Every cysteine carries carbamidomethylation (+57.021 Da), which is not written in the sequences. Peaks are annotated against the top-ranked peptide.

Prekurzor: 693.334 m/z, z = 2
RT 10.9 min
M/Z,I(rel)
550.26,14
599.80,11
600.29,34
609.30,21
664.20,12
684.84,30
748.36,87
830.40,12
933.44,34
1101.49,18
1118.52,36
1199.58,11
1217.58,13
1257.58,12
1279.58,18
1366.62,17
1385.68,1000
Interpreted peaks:
550.26,y6+
600.29,y13-H2O++
609.30,y13++
748.36,y8+
933.44,y10+
1101.49,y12-NH3+
1118.52,y12+
1199.58,y13-H2O+
1217.58,y13+
1385.68,precursor+
Top hit: PAVGQGQPTGASMGK (probable, 90%)
PTMs: none
Elemental formula: C57H96N18O20S
Intensity explained: 92%
Bond coverage: 5 of 14
Taxon: Periconia digitata
Stretches of unproven order: P1-A2, G4-Q5, G6-Q7, P8-T9, G10-K15

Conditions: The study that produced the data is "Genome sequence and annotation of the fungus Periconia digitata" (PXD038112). The sample material stems from Periconia digitata. Mycelium ground in liquid nitrogen, sequential Tris/NaCl/urea/guanidine extraction, reduction, alkylation, trypsin digestion, C18 cleanup; nanoUHPLC timsTOF Pro PASEF DDA, Aurora C18 column, 57 min gradient. Conditions of this sample: strain: Y3 (CNCM I-4278); material: mycelium. Peptides were generated by digestion with trypsin. Instrument | timsTOF Pro.